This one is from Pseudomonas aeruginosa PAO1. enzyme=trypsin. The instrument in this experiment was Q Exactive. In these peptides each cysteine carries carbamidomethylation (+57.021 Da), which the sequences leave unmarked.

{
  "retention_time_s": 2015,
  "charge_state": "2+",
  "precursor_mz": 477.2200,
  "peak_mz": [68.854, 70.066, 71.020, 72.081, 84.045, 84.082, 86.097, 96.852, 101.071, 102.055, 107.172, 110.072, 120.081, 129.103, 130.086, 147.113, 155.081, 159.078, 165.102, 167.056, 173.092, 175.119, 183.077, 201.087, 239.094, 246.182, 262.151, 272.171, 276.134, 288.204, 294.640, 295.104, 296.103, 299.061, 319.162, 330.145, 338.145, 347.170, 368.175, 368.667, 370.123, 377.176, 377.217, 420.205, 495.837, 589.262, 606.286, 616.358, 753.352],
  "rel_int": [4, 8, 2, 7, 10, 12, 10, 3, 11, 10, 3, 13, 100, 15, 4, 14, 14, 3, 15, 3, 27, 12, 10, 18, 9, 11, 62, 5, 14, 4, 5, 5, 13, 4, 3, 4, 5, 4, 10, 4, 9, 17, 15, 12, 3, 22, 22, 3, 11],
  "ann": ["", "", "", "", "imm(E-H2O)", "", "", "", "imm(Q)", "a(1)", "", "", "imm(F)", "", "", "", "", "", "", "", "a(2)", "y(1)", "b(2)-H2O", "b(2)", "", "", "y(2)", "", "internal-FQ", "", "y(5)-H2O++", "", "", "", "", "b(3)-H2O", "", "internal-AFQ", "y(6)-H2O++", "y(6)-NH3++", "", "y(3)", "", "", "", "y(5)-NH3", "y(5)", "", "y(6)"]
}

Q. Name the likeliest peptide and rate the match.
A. {"EAFQTDSR": "confident, 99%"}

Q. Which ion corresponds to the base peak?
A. The ion at m/z 120.081 is imm(F), corresponding to the immonium ion of phenylalanine.

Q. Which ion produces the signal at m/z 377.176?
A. Peak at m/z 377.176, assigned y(3): the last 3 residues (DSR), charge 1+.

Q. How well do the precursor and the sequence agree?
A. Theory gives m/z 477.2198; the error is then +0.4 ppm.